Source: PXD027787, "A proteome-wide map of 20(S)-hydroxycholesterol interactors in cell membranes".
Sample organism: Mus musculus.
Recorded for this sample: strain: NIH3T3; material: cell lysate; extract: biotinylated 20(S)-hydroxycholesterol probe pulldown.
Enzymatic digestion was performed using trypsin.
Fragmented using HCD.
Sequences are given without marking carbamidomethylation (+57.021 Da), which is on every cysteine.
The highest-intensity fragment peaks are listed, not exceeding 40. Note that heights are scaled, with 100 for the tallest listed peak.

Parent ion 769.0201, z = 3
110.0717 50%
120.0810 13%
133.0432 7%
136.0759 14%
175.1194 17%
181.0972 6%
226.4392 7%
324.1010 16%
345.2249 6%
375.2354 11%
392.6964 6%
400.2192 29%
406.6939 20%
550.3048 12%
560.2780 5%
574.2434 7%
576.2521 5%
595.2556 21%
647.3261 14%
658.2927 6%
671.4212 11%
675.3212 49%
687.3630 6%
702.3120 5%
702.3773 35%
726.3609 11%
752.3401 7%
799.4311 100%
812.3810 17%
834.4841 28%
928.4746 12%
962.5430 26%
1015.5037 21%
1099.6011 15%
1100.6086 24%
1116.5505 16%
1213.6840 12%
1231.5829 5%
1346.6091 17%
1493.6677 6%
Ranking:
  [Carbamyl]-NRDFVHFDDTSEPPTETVR: highly likely, 85%
PTMs: carbamylation on the N-terminus | Chemical formula: C98H145N29O36 | Explained intensity: 67% | Bonds covered: 12 of 18 | Protein match: Alpha-2-macroglobulin (A2M, Q7SIH1) | Organism: Bos taurus | Measured neutral mass: 2304.038 Da | Residues whose order the peaks leave open: N1-F4, P14-E16, T17-V18
Peak annotations: y1 175.1194; y3 375.2354; y6 702.3773; y7 799.4311; y7^2+ 400.2192; y8 928.4746; y9 1015.5037; y10 1116.5505; y11 1231.5829; y12 1346.6091; y13 1493.6677; b4 576.2521; b5 675.3212; b6 812.3810; b6^2+ 406.6939; b9^2+ 595.2556; b5-17 658.2927; a5 647.3261; imm H 110.0717; imm F 120.0810